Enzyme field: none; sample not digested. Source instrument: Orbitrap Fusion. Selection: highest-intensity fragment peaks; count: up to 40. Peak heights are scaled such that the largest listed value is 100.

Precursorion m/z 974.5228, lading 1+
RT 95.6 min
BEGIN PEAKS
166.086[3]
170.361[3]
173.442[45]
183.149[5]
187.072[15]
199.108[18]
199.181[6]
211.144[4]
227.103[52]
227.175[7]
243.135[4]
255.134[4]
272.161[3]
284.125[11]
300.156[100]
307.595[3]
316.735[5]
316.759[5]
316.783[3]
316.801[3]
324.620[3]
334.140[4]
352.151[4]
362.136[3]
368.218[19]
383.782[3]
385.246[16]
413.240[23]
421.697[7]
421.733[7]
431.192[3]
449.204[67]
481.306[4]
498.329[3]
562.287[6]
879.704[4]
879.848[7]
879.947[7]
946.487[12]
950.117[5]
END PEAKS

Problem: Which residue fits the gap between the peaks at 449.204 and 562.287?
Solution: Spacing 113.083 -> leucine or isoleucine (L/I), residue mass 113.084.

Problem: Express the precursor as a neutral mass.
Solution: 973.516 Da, where the mass equals 1 times (m/z − 1.00728).

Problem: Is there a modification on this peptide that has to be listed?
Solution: No.

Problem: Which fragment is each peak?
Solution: 166.086 (y1), 183.149 (internal LP-CO), 187.072 (b2), 199.108 (internal PE-CO), 199.181 (internal LL-CO), 211.144 (internal LP), 227.103 (internal PE), 227.175 (internal LL), 243.135 (internal EL), 272.161 (a3), 284.125 (internal PEG), 300.156 (b3), 334.140 (y3-H2O), 352.151 (y3), 385.246 (a4), 413.240 (b4), 431.192 (y4-H2O), 449.204 (y4), 562.287 (y5)

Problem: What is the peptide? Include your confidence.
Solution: GELLLPEGF (0.95); else DAILLPFAD (0.05)
Another sequence also explains some of the peaks.

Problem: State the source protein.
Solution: BTB/POZ domain-containing protein KCTD4 (KCTD4, Q8WVF5), residues 96 to 104.

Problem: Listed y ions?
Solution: y1, y3, y4 and y5.